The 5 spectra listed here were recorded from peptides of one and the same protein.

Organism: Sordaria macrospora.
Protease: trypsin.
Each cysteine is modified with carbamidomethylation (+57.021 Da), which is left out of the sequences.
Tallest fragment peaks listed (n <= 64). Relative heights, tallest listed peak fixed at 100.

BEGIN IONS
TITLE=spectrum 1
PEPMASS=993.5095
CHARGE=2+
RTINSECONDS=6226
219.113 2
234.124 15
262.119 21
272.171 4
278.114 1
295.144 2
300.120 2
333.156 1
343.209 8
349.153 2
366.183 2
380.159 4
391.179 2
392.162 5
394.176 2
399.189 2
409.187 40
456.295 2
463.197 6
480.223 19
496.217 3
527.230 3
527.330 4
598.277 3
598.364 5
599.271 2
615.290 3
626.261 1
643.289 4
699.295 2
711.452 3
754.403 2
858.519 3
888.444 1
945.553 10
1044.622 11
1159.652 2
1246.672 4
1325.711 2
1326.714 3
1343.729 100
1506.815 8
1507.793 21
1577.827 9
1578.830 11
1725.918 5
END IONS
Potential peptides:
1. NFFAYPSDVSFLAAIAPR (99%)
What each peak is: 219.113 [internal FA], 234.124 [a_2+], 262.119 [b_2+], 272.171 [y_2+], 295.144 [internal FF], 300.120 [internal PSD], 343.209 [y_3+], 366.183 [internal FFA], 391.179 [b_3-H2O+], 392.162 [b_3-NH3+], 399.189 [internal PSDV], 409.187 [b_3+], 456.295 [y_4+], 463.197 [b_4-NH3+], 480.223 [b_4+], 527.330 [y_5+], 598.364 [y_6+], 615.290 [a_5+], 626.261 [b_5-NH3+], 643.289 [b_5+], 711.452 [y_7+], 858.519 [y_8+], 945.553 [y_9+], 1044.622 [y_10+], 1159.652 [y_11+], 1246.672 [y_12+], 1325.711 [y_13-H2O+], 1326.714 [y_13-NH3+], 1343.729 [y_13+], 1577.827 [y_15+], 1578.830 [y_15+ isotope]

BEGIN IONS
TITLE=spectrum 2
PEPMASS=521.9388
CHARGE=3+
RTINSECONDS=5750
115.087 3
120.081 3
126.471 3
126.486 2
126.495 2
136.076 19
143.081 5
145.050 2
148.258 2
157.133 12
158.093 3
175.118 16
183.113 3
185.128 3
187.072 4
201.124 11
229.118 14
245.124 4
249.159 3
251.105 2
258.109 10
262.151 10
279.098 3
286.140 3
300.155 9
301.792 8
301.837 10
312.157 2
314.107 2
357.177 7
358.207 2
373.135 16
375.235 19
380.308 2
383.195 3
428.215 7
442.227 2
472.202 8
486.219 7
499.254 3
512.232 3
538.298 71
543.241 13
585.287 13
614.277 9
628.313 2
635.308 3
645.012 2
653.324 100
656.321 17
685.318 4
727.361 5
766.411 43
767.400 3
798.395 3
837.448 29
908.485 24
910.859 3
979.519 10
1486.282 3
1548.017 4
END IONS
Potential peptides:
1. IDAADVAAALDYLSR (99%)
What each peak is: 115.087 [internal AA-CO], 136.076 [immonium Y], 143.081 [internal AA], 157.133 [internal AL-CO], 158.093 [y_1-NH3+], 175.118 [y_1+], 185.128 [internal AL], 187.072 [internal DA], 201.124 [a_2+], 229.118 [b_2+], 245.124 [y_2-NH3+], 251.105 [internal DY-CO], 258.109 [internal DAA], 262.151 [y_2+], 279.098 [internal DY], 286.140 [internal ADV], 300.155 [b_3+], 357.177 [internal AADV], 358.207 [y_3-NH3+], 373.135 [internal DAAD], 375.235 [y_3+], 486.219 [b_5+], 538.298 [y_4+], 585.287 [b_6+], 635.308 [y_5-H2O+], 653.324 [y_5+], 656.321 [b_7+], 727.361 [b_8+], 766.411 [y_6+], 798.395 [b_9+], 837.448 [y_7+], 908.485 [y_8+], 979.519 [y_9+]

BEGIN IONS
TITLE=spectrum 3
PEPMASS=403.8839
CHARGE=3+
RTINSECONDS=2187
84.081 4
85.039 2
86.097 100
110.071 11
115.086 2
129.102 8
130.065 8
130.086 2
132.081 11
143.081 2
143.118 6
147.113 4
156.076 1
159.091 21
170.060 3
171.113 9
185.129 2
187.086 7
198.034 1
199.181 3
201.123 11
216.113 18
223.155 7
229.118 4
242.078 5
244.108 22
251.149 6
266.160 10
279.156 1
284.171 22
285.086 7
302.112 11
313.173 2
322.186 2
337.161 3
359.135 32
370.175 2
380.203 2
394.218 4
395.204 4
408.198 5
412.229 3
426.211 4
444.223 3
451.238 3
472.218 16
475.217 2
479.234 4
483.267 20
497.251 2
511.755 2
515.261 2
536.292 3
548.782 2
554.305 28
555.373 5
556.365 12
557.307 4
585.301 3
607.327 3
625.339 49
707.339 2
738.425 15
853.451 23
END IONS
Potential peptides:
1. LGWDIAAAQHK (99%)
What each peak is: 84.081 [immonium K-NH3], 86.097 [immonium L/I], 110.071 [immonium H], 115.086 [internal AA-CO], 129.102 [y_1-H2O+], 130.086 [y_1-NH3+], 143.081 [internal AA], 143.118 [a_2+], 147.113 [y_1+], 159.091 [immonium W], 171.113 [b_2+], 185.129 [internal IA], 201.123 [internal DI-CO], 216.113 [internal GW-CO], 229.118 [internal DI], 244.108 [internal GW], 266.160 [y_2-H2O+], 284.171 [y_2+], 302.112 [internal WD], 313.173 [y_6++], 337.161 [internal AQH], 359.135 [internal GWD], 394.218 [y_3-H2O+], 395.204 [y_3-NH3+], 408.198 [internal AAQH], 412.229 [y_3+], 444.223 [a_4+], 472.218 [b_4+], 483.267 [y_4+], 511.755 [y_9-NH3++], 548.782 [y_10++], 554.305 [y_5+], 557.307 [a_5+], 585.301 [b_5+], 625.339 [y_6+], 738.425 [y_7+], 853.451 [y_8+]

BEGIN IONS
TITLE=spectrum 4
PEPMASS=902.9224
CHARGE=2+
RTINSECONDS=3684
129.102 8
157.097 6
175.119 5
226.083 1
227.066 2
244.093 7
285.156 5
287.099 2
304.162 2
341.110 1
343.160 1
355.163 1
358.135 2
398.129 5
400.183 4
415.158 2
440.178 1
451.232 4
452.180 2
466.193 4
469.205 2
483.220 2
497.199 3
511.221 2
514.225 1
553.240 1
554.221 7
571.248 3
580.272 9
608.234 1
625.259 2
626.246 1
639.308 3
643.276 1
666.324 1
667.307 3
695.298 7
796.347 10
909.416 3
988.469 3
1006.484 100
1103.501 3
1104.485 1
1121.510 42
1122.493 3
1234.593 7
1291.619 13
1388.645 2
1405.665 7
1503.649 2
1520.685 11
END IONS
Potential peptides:
1. GVQDNGIDPLTDEFER (99%)
What each peak is: 129.102 [a_2+], 157.097 [b_2+], 175.119 [y_1+], 244.093 [internal QD], 285.156 [b_3+], 287.099 [internal DNG], 304.162 [y_2+], 343.160 [internal VQD], 358.135 [internal QDN], 400.183 [b_4+], 415.158 [internal QDNG], 451.232 [y_3+], 497.199 [b_5-NH3+], 514.225 [b_5+], 553.240 [b_6-H2O+], 554.221 [b_6-NH3+], 571.248 [b_6+], 580.272 [y_4+], 666.324 [b_7-H2O+], 667.307 [b_7-NH3+], 695.298 [y_5+], 796.347 [y_6+], 988.469 [y_8-H2O+], 1006.484 [y_8+], 1103.501 [y_9-H2O+], 1104.485 [y_9-NH3+], 1121.510 [y_9+], 1234.593 [y_10+], 1291.619 [y_11+], 1388.645 [y_12-NH3+], 1405.665 [y_12+], 1503.649 [y_13-NH3+], 1520.685 [y_13+]

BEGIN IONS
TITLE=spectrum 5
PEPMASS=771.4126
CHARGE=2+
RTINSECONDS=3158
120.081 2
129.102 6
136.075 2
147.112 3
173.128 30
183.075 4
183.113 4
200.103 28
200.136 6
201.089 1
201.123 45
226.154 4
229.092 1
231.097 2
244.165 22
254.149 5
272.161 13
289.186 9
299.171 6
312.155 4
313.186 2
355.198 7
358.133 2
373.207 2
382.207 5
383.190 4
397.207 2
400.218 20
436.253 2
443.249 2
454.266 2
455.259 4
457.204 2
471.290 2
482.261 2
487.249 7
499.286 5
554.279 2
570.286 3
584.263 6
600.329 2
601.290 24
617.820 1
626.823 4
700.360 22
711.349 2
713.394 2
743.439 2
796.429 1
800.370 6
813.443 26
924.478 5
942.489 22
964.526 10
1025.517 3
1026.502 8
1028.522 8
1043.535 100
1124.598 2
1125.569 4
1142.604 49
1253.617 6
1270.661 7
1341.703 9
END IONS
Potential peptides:
1. SLAQVTELVNNEPK (99%)
What each peak is: 129.102 [y_1-H2O+], 147.112 [y_1+], 173.128 [a_2+], 183.113 [b_2-H2O+], 200.103 [internal AQ], 201.123 [b_2+], 226.154 [y_2-H2O+], 229.092 [internal NN], 231.097 [internal TE], 244.165 [y_2+], 254.149 [b_3-H2O+], 272.161 [b_3+], 299.171 [internal AQV], 313.186 [internal LAQ], 355.198 [y_3-H2O+], 358.133 [internal NNE], 373.207 [y_3+], 382.207 [b_4-H2O+], 383.190 [b_4-NH3+], 400.218 [b_4+], 443.249 [internal VTEL], 457.204 [internal VNNE], 471.290 [a_5+], 482.261 [b_5-NH3+], 487.249 [y_4+], 499.286 [b_5+], 584.263 [y_5-NH3+], 600.329 [b_6+], 601.290 [y_5+], 626.823 [y_11-H2O++], 700.360 [y_6+], 813.443 [y_7+], 924.478 [y_8-H2O+], 942.489 [y_8+], 1025.517 [y_9-H2O+], 1026.502 [y_9-NH3+], 1043.535 [y_9+], 1124.598 [y_10-H2O+], 1125.569 [y_10-NH3+], 1142.604 [y_10+], 1270.661 [y_11+], 1341.703 [y_12+]

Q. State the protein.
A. Protein-tyrosine-phosphatase (SMACR_08874, A0A8S8ZGP9).

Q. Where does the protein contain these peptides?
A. IDAADVAAALDYLSR (98-112), LGWDIAAAQHK (227-237), NFFAYPSDVSFLAAIAPR (458-475), SLAQVTELVNNEPK (487-500), GVQDNGIDPLTDEFER (566-581).

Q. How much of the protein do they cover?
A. The peptides include 74 of the 711 residues of the protein (10%).